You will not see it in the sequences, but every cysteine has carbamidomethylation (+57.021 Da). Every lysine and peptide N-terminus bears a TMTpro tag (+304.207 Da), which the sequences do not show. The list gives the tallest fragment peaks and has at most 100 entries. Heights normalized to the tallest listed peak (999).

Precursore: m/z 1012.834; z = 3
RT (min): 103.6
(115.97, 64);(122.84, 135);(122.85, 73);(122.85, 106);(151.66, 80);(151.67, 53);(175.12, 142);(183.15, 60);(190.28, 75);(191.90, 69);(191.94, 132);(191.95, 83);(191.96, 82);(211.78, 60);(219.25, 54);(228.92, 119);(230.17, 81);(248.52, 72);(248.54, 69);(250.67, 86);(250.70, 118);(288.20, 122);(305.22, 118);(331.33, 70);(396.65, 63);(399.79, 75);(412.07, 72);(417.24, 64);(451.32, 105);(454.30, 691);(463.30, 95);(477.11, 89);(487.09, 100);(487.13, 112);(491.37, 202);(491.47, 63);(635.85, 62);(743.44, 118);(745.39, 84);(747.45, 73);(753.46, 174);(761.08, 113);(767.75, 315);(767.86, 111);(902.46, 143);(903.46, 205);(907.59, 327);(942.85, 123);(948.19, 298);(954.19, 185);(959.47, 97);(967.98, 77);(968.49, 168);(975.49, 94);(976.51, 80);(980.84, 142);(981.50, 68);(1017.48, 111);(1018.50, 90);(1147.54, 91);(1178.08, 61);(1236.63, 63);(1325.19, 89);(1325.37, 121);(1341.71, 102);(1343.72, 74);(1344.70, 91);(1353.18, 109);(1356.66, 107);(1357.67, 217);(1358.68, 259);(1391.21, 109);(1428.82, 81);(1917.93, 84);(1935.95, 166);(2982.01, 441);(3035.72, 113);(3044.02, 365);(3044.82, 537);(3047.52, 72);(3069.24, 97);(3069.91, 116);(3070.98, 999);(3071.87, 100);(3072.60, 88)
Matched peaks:
ion	m/z
y1	175.12
y2	288.20
y3	417.24
y8	902.46
y9	1017.48
y12	1356.66
b3-98	907.59
b3-98(2+)	454.30
tag ion	305.22
Best match: SKT[Phospho]PPSNLS[Phospho]PIEDASPTEELR
Confidence: fair
Competing matches: SKT[Phospho]PPS[Phospho]NLSPIEDASPTEELR (speculative); S[Phospho]KTPPSNLS[Phospho]PIEDASPTEELR (speculative)
Precursor neutral mass: 3035.480 Da

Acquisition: Source organism: Mus musculus. Sample conditions: material: whole brain; time: postnatal day 21; extract: phosphopeptide immunoaffinity enrichment. Digestion was done with trypsin. The measurements used Orbitrap Fusion as the mass spectrometer and HCD for fragmentation.